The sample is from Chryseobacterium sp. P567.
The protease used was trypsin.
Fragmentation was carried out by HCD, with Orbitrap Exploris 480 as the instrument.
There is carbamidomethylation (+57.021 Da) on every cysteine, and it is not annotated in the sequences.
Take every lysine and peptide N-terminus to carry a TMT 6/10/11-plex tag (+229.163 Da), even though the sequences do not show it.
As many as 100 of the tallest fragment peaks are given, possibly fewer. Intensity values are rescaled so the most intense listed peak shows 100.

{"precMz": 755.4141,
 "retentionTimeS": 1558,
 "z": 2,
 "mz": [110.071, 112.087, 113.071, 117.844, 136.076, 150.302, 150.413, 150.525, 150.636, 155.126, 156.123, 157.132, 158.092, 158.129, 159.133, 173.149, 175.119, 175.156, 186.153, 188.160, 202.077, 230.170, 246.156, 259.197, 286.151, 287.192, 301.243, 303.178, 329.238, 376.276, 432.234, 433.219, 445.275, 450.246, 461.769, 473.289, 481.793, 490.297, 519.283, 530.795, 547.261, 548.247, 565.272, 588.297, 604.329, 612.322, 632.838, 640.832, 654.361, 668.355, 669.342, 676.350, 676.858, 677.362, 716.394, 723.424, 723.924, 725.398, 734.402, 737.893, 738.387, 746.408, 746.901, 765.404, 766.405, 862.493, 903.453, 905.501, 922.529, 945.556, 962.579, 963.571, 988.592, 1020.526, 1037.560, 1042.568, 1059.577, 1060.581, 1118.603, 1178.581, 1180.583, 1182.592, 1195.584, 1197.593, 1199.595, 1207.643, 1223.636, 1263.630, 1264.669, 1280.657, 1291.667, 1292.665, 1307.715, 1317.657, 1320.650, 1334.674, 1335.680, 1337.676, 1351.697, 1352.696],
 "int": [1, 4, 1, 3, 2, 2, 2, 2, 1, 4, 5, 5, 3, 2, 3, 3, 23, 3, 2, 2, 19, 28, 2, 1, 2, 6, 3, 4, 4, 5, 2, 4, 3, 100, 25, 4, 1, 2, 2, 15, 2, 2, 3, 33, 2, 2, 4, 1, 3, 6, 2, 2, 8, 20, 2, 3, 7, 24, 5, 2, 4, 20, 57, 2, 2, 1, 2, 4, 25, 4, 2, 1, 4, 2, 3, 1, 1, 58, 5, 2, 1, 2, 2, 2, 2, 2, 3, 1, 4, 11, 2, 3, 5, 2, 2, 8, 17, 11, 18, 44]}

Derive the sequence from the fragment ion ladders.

Precursor (2+) at m/z 755.4141: neutral mass 1508.814 Da.

Starting from water plus a proton (19.018), the y series reads from the C-terminus:
y1 175.119: +156.101 = R
y2 246.156: +71.037 = A
y3 303.178: +57.022 = G
y4 450.246: +147.068 = F
y5 565.272: +115.026 = D
y6 922.529: +357.257 = K(+229.16)
y7 1037.560: +115.031 = D
y8 1223.636: +186.076 = W
Spacing between the final y ion and MH+: 286.18 = G with the terminal +229.16

b ladder from the N-terminus, baseline proton = 1.007:
b1 287.192: +286.185 = G with the terminal +229.16
b3 588.297: +301.105 = possibly D + W
b4 945.556: +357.259 = K(+229.16)
b5 1060.581: +115.025 = D
b6 1207.643: +147.062 = F
b7 1264.669: +57.026 = G
(MH+ - H2O) less the final b ion: 227.14 = possibly A + R, or L/I + N, or Q + V

Result: GWDKDFGAR, 1508.814 Da (calculated).

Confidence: very high, 99%
Identified fragments: 112.09 R-NH3 immonium, 158.09 y1-NH3, 175.12 y1, 230.17 cleaved tag, 246.16 y2, 259.20 a1, 286.15 y3-NH3, 287.19 b1, 303.18 y3, 432.23 y4-H2O, 433.22 y4-NH3, 445.28 a2, 450.25 y4, 461.77 y6 2+, 473.29 internal DK, 519.28 y7 2+, 530.80 b5 2+, 547.26 y5-H2O, 548.25 y5-NH3, 565.27 y5, 588.30 b3, 604.33 b6 2+, 612.32 y8 2+, 632.84 b7 2+, 668.36 b8 2+, 746.41 precursor-H2O 2+, 746.90 precursor-NH3 2+, 905.50 y6-NH3, 922.53 y6, 945.56 b4, 1020.53 y7-NH3, 1037.56 y7, 1042.57 b5-H2O, 1060.58 b5, 1207.64 b6, 1223.64 y8, 1264.67 b7